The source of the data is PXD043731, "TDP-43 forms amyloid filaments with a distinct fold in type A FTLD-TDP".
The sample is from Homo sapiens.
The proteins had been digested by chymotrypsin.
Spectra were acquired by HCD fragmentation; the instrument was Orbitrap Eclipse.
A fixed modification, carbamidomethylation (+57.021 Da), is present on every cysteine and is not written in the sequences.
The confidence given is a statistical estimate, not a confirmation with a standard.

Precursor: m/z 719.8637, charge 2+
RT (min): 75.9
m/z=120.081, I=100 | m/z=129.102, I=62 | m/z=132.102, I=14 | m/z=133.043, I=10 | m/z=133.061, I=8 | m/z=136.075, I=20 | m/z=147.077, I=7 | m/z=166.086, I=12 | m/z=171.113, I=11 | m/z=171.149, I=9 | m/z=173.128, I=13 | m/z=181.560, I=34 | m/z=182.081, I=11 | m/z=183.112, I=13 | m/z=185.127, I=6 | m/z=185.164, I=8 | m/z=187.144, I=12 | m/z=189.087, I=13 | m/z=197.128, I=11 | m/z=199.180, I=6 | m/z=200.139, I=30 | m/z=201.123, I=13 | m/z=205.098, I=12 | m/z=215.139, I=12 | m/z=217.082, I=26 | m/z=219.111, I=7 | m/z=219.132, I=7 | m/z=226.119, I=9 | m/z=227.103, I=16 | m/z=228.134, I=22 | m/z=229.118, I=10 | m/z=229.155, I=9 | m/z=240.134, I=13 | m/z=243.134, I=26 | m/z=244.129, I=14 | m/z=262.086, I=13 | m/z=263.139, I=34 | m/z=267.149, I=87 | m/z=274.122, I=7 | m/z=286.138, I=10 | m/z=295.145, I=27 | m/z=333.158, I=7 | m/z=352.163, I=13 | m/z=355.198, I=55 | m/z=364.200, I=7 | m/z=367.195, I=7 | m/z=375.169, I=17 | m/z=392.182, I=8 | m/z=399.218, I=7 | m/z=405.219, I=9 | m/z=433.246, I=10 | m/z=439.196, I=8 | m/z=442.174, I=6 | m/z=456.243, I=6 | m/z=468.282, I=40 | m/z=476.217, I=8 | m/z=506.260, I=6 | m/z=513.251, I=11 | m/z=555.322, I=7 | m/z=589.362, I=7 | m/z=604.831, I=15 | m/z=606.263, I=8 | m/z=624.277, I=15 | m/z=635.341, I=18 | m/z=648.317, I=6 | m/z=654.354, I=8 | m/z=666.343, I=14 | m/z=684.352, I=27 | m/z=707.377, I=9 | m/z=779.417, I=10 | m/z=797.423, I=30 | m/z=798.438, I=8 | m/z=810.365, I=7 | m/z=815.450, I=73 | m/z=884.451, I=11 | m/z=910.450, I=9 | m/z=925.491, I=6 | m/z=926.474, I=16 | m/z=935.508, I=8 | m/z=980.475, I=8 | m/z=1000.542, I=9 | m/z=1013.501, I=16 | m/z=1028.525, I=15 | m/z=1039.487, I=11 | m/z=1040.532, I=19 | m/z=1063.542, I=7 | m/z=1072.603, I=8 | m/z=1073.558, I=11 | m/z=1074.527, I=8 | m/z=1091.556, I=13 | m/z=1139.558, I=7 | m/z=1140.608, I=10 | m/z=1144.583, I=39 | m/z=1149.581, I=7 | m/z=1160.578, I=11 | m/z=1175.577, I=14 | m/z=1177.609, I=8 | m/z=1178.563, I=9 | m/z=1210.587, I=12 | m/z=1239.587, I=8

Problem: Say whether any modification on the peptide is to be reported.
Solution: None to report.

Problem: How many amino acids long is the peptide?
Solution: It has 13 residues.

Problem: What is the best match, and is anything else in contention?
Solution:
- FFGSGQPEKISEL (prob. 99%)

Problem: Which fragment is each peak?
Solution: y1 +L = 132.102, y5 = 589.362, y7 +PE = 815.450, y9 +GQ = 1000.542, y11 +GS = 1144.583, b2 +FF = 295.145, b3 +G = 352.163, b4 +S = 439.196, b6 +GQ = 624.277, b10 = 1091.556, b11 +S = 1178.563, y2-H2O = 243.134, y7-NH3 = 798.438, y7-H2O++ = 399.218, y8-H2O = 925.491, y8-NH3 = 926.474, b6-H2O = 606.263, b10-H2O = 1073.558, b10-NH3 = 1074.527, b11-H2O = 1160.578, a2 = 267.149, int. PEK = 355.198, int. PEKI = 468.282, int. PEKISE = 684.352, imm F = 120.081

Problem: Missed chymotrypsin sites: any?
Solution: 2 (after F1 and F2).